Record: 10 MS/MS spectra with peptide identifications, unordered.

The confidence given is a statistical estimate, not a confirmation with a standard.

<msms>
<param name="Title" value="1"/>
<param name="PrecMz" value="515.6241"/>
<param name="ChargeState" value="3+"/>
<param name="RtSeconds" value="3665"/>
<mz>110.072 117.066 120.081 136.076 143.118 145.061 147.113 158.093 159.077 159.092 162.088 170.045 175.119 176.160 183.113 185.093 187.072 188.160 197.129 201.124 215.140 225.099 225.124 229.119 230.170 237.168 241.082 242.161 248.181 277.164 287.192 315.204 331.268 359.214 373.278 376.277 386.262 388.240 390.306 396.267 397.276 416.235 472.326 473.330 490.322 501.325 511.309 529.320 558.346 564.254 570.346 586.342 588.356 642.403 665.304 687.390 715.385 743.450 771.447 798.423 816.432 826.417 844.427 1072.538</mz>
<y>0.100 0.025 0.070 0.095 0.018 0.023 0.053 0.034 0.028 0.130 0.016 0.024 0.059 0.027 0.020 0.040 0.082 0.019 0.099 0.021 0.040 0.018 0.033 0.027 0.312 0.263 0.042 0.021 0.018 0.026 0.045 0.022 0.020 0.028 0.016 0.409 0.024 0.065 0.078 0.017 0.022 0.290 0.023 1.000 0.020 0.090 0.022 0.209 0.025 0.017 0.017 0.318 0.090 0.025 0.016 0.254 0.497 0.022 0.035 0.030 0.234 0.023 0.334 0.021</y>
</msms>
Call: [TMT6plex]-GELGEEIDPK[TMT6plex]
Confidence: 0.99
Also possible: none
Peaks accounted for:
m/z 376.277: y1
m/z 473.330: y2
m/z 237.168: y2(2+)
m/z 588.356: y3
m/z 287.192: b1
m/z 416.235: b2
m/z 529.320: b3
m/z 586.342: b4
m/z 715.385: b5
m/z 844.427: b6
m/z 1072.538: b8
m/z 570.346: y3-H2O
m/z 511.309: b3-H2O
m/z 826.417: b6-H2O
m/z 388.240: a2
m/z 501.325: a3
m/z 558.346: a4
m/z 687.390: a5
m/z 816.432: a6
m/z 159.077: int GE-CO
m/z 187.072: int GE
m/z 201.124: int ID-CO
m/z 229.119: int ID
m/z 230.170: tag ion

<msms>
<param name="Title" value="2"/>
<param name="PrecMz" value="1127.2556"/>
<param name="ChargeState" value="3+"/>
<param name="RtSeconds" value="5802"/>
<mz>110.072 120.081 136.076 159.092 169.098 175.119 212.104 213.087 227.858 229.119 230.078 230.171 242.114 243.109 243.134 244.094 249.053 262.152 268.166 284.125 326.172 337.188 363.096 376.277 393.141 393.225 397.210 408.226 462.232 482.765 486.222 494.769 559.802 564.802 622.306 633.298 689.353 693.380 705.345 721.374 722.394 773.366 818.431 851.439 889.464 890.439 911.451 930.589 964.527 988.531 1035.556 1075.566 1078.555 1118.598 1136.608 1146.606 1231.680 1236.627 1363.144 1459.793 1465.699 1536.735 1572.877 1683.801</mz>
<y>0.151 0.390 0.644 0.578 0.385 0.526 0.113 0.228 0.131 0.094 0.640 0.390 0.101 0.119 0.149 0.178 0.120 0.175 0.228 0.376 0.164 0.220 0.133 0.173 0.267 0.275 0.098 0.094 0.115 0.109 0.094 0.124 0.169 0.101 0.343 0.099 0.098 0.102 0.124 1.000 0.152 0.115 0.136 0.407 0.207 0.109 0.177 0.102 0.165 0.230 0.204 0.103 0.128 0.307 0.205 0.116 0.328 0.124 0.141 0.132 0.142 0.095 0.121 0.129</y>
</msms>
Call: [TMT6plex]-TYVEELATLPDAIVVAGGDGTSSEVVTGLMR
Confidence: 0.90
Also possible: none
Peaks accounted for:
m/z 175.119: y1
m/z 1078.555: y10
m/z 1236.627: y12
m/z 1465.699: y15
m/z 1536.735: y16
m/z 722.394: b4
m/z 851.439: b5
m/z 964.527: b6
m/z 1035.556: b7
m/z 1136.608: b8
m/z 1118.598: b8-H2O
m/z 1231.680: b9-H2O
m/z 230.078: int GGD
m/z 284.125: int PDA
m/z 326.172: int LPD
m/z 397.210: int LPDA
m/z 136.076: imm. Y
m/z 230.171: tag ion

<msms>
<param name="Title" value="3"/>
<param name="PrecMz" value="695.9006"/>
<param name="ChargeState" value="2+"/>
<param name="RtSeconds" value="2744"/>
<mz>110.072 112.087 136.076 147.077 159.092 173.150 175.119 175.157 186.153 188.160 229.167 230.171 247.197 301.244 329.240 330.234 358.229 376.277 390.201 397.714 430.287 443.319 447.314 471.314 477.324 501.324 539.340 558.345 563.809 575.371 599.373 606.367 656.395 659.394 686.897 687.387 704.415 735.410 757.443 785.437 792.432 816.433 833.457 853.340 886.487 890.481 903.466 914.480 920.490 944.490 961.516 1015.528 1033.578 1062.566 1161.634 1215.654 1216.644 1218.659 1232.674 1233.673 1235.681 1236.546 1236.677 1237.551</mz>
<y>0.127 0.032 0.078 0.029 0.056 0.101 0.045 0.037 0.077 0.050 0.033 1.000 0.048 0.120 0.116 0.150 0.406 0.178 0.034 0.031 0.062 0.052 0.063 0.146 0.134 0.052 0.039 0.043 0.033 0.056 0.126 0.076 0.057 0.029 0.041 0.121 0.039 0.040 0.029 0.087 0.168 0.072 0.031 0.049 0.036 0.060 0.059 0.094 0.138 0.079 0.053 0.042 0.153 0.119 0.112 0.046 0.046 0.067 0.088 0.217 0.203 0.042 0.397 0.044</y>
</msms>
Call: [TMT6plex]-VTAGEEQAK[TMT6plex]
Confidence: 0.99
Also possible: none
Peaks accounted for:
m/z 376.277: y1
m/z 447.314: y2
m/z 575.371: y3
m/z 704.415: y4
m/z 833.457: y5
m/z 890.481: y6
m/z 961.516: y7
m/z 1062.566: y8
m/z 329.240: b1
m/z 430.287: b2
m/z 501.324: b3
m/z 558.345: b4
m/z 687.387: b5
m/z 816.433: b6
m/z 944.490: b7
m/z 1015.528: b8
m/z 301.244: a1
m/z 659.394: a5
m/z 686.897: parent-H2O(2+)
m/z 230.171: tag ion
Likely co-fragmented peptide: [TMT6plex]-QIQGEETK[TMT6plex], charge 2, m/z 695.90; its peaks: b2 471.314, y2 477.324, b3 599.373, y3 606.367, b4 656.395, y4 735.410, b5 785.437, y5 792.432, b6 914.480, y6 920.490, y7 1033.578

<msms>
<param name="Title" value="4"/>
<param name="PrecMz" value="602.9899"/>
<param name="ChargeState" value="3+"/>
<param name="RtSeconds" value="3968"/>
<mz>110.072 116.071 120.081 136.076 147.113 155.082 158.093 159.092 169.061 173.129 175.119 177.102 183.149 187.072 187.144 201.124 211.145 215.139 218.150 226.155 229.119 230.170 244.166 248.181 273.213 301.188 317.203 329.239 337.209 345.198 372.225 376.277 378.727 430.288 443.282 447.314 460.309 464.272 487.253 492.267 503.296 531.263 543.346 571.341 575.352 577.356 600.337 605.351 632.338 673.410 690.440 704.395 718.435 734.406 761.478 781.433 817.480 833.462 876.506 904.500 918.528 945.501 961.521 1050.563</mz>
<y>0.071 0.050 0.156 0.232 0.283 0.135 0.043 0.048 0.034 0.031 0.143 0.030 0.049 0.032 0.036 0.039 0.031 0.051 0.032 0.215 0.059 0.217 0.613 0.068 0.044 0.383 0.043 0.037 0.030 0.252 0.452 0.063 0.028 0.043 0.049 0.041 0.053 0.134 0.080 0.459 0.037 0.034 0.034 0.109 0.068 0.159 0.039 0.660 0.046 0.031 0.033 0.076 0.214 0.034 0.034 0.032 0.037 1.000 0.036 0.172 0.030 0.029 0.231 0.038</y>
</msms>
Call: [TMT6plex]-VNQYQAEIETLNR
Confidence: 0.90
Also possible: none
Peaks accounted for:
m/z 175.119: y1
m/z 503.296: y4
m/z 632.338: y5
m/z 945.501: y8
m/z 329.239: b1
m/z 443.282: b2
m/z 571.341: b3
m/z 734.406: b4
m/z 158.093: y1-NH3
m/z 543.346: a3
m/z 136.076: imm. Y
m/z 230.170: tag ion

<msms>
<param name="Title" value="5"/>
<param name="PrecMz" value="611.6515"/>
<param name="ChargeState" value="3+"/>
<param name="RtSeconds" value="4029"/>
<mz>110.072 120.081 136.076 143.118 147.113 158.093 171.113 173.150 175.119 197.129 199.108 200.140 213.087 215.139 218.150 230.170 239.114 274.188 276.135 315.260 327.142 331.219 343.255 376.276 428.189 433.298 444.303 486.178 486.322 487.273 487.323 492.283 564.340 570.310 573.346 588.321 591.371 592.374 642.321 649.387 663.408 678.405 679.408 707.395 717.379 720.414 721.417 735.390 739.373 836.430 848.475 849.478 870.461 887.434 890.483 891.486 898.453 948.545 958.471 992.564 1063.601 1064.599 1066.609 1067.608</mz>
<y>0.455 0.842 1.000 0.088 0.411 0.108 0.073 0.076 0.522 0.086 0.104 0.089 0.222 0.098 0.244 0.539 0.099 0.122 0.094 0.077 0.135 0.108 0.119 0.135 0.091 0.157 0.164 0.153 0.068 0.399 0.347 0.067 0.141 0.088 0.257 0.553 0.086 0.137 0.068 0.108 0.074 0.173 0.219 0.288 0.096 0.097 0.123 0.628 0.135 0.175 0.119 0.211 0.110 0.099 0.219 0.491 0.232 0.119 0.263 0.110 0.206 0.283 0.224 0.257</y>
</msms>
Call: [TMT6plex]-AADTFYVPPTITHNG
Confidence: 0.99
Also possible: none
Peaks accounted for:
m/z 327.142: y3
m/z 428.189: y4
m/z 642.321: y6
m/z 739.373: y7
m/z 836.430: y8
m/z 487.273: b3
m/z 588.321: b4
m/z 735.390: b5
m/z 898.453: b6
m/z 570.310: b4-H2O
m/z 717.379: b5-H2O
m/z 870.461: b14-H2O(2+)
m/z 707.395: a5
m/z 110.072: imm. H
m/z 120.081: imm. F
m/z 136.076: imm. Y
m/z 230.170: tag ion

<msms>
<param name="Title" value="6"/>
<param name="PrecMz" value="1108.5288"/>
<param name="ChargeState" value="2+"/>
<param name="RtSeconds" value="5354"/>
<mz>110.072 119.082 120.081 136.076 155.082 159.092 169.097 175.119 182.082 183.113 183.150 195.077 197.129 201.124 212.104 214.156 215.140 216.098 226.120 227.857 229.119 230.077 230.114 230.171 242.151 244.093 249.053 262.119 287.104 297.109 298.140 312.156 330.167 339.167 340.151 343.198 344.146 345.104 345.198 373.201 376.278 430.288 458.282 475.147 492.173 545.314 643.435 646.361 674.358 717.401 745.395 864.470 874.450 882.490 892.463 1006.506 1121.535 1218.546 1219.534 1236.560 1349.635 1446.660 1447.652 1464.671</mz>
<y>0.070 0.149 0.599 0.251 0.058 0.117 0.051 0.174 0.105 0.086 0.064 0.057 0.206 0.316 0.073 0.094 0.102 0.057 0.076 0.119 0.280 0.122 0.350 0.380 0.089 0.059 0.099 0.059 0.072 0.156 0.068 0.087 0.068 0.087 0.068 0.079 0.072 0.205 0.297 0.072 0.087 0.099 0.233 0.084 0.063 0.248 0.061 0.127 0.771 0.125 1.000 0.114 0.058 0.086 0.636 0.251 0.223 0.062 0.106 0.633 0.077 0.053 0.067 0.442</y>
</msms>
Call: [TMT6plex]-DISEAFNDDLDLTQIDY
Confidence: 0.99
Also possible: none
Peaks accounted for:
m/z 182.082: y1
m/z 297.109: y2
m/z 345.198: b1
m/z 458.282: b2
m/z 545.314: b3
m/z 674.358: b4
m/z 745.395: b5
m/z 892.463: b6
m/z 1006.506: b7
m/z 1121.535: b8
m/z 1236.560: b9
m/z 1349.635: b10
m/z 1464.671: b11
m/z 874.450: b6-H2O
m/z 1218.546: b9-H2O
m/z 1219.534: b9-NH3
m/z 1446.660: b11-H2O
m/z 1447.652: b11-NH3
m/z 430.288: a2
m/z 646.361: a4
m/z 717.401: a5
m/z 864.470: a6
m/z 183.113: int IS-H2O
m/z 197.129: int LT-H2O
m/z 201.124: int IS
m/z 212.104: int TQ-H2O
m/z 214.156: int QI-CO
m/z 215.140: int LT
m/z 229.119: int DL
m/z 230.077: int ND
m/z 230.114: int TQ
m/z 242.151: int QI
m/z 262.119: int FN
m/z 312.156: int ISE-H2O
m/z 330.167: int ISE
m/z 343.198: int LTQ
m/z 344.146: int DDL
m/z 345.104: int NDD
m/z 492.173: int FNDD
m/z 120.081: imm. F
m/z 136.076: imm. Y
m/z 230.171: tag ion

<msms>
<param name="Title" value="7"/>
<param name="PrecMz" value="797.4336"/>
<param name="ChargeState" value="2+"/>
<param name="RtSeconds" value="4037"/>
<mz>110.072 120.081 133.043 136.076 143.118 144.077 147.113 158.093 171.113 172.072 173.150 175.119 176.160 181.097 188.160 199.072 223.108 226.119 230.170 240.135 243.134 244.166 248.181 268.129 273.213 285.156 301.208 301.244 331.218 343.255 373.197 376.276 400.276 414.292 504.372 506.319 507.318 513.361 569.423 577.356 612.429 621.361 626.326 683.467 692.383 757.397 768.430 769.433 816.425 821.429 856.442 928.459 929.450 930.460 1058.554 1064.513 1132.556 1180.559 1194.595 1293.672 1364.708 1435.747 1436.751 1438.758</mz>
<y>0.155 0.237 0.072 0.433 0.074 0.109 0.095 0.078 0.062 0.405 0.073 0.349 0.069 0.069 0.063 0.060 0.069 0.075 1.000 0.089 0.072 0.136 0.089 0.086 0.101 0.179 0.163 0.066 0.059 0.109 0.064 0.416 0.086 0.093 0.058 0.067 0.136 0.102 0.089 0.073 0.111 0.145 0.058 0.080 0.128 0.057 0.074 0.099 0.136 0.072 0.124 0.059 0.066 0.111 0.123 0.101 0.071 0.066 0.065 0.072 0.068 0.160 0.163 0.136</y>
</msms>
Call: [TMT6plex]-AVC[Carbamidomethyl]NAALEVYVR
Confidence: 0.90
Also possible: none
Peaks accounted for:
m/z 175.119: y1
m/z 1194.595: y10
m/z 1293.672: y11
m/z 301.208: b1
m/z 400.276: b2
m/z 816.425: b6
m/z 1058.554: b8
m/z 158.093: y1-NH3
m/z 273.213: a1
m/z 133.043: imm. C(cam)
m/z 136.076: imm. Y
m/z 230.170: tag ion

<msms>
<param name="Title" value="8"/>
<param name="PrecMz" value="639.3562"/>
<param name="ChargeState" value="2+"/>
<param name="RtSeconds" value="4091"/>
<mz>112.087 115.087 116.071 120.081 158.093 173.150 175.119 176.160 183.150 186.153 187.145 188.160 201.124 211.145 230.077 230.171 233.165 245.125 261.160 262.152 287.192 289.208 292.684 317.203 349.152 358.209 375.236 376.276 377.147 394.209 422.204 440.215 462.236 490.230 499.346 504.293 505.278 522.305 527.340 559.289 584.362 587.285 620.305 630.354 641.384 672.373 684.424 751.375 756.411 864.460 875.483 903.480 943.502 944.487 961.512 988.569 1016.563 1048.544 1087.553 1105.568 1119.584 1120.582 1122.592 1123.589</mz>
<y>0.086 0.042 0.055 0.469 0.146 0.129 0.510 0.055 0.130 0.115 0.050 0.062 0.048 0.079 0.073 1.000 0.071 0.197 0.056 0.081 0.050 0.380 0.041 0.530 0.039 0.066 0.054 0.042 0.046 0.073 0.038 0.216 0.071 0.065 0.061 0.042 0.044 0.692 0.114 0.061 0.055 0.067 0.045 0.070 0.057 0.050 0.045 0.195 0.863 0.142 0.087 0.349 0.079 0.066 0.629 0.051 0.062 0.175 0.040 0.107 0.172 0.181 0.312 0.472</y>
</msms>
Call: [TMT6plex]-SPLGGDFLSR
Confidence: 0.99
Also possible: none
Peaks accounted for:
m/z 175.119: y1
m/z 262.152: y2
m/z 375.236: y3
m/z 522.305: y4
m/z 751.375: y7
m/z 864.460: y8
m/z 961.512: y9
m/z 317.203: b1
m/z 527.340: b3
m/z 584.362: b4
m/z 641.384: b5
m/z 756.411: b6
m/z 903.480: b7
m/z 1016.563: b8
m/z 158.093: y1-NH3
m/z 245.125: y2-NH3
m/z 358.209: y3-NH3
m/z 504.293: y4-H2O
m/z 505.278: y4-NH3
m/z 620.305: y5-NH3
m/z 943.502: y9-H2O
m/z 944.487: y9-NH3
m/z 289.208: a1
m/z 499.346: a3
m/z 875.483: a7
m/z 988.569: a8
m/z 630.354: parent-H2O(2+)
m/z 183.150: int PL-CO
m/z 201.124: int LS
m/z 211.145: int PL
m/z 230.077: int GGD
m/z 233.165: int FL-CO
m/z 261.160: int FL
m/z 377.147: int GGDF
m/z 440.215: int PLGGD
m/z 587.285: int PLGGDF
m/z 112.087: imm. R-NH3
m/z 120.081: imm. F
m/z 230.171: tag ion

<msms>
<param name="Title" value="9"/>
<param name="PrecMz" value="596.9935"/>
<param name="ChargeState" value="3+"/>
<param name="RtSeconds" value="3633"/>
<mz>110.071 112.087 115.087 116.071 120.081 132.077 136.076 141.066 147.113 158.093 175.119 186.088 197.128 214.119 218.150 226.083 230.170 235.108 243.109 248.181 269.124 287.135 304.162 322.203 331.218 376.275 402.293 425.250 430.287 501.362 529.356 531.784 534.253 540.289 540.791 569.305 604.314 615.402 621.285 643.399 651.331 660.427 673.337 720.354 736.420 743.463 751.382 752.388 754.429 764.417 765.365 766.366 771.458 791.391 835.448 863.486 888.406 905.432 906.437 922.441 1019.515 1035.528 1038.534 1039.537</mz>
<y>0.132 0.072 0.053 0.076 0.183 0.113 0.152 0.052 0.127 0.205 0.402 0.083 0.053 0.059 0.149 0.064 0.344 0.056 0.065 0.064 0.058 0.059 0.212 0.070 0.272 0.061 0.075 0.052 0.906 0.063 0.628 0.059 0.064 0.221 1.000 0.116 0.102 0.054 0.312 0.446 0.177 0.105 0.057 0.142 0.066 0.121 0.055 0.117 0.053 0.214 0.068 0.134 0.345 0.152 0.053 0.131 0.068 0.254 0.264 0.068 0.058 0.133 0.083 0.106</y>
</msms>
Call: [TMT6plex]-TVVNQLNAVSTEER
Confidence: 0.99
Also possible: none
Peaks accounted for:
m/z 175.119: y1
m/z 304.162: y2
m/z 534.253: y4
m/z 621.285: y5
m/z 720.354: y6
m/z 791.391: y7
m/z 905.432: y8
m/z 331.218: b1
m/z 430.287: b2
m/z 529.356: b3
m/z 643.399: b4
m/z 771.458: b5
m/z 158.093: y1-NH3
m/z 287.135: y2-NH3
m/z 888.406: y8-NH3
m/z 754.429: b5-NH3
m/z 402.293: a2
m/z 501.362: a3
m/z 615.402: a4
m/z 743.463: a5
m/z 186.088: int NA
m/z 214.119: int VN
m/z 243.109: int NQ
m/z 112.087: imm. R-NH3
m/z 230.170: tag ion
m/z 906.437: y8 isotope

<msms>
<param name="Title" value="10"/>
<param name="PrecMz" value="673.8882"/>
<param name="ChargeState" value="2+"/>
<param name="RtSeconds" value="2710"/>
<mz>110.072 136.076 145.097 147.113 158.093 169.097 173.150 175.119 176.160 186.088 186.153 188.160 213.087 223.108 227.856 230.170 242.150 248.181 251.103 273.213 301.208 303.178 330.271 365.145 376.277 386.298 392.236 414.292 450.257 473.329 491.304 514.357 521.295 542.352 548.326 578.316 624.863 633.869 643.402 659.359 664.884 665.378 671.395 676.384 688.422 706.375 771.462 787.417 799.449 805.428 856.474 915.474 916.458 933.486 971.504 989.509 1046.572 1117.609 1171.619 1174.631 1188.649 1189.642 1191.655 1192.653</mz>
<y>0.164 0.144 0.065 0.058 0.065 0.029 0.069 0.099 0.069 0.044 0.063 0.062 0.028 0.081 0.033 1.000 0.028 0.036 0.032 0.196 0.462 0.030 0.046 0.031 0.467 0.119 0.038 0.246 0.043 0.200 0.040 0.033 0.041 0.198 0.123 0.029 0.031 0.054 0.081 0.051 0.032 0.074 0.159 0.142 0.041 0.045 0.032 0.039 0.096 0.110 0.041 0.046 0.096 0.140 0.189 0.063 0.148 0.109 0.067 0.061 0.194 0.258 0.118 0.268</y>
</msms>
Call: [TMT6plex]-AIQEQGDK[TMT6plex]
Confidence: 0.99
Also possible: none
Peaks accounted for:
m/z 376.277: y1
m/z 491.304: y2
m/z 548.326: y3
m/z 676.384: y4
m/z 805.428: y5
m/z 933.486: y6
m/z 1046.572: y7
m/z 301.208: b1
m/z 414.292: b2
m/z 542.352: b3
m/z 671.395: b4
m/z 799.449: b5
m/z 856.474: b6
m/z 971.504: b7
m/z 659.359: y4-NH3
m/z 787.417: y5-H2O
m/z 915.474: y6-H2O
m/z 916.458: y6-NH3
m/z 273.213: a1
m/z 386.298: a2
m/z 514.357: a3
m/z 643.402: a4
m/z 771.462: a5
m/z 664.884: parent-H2O(2+)
m/z 665.378: parent-NH3(2+)
m/z 158.093: int QG-CO
m/z 186.088: int QG
m/z 242.150: int IQ
m/z 230.170: tag ion

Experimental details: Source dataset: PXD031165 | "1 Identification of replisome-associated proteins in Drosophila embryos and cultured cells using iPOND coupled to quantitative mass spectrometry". Source organism: Drosophila melanogaster. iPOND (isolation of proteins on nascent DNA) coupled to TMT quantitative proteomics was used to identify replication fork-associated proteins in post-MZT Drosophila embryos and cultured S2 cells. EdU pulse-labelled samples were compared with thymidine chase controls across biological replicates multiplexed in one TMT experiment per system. Recorded for this sample: extract: iPOND streptavidin pull-down of EdU-labelled nascent chromatin; multiplexed conditions: EdU pulse and thymidine chase replicates. The protease used was trypsin. Ions fragmented via HCD.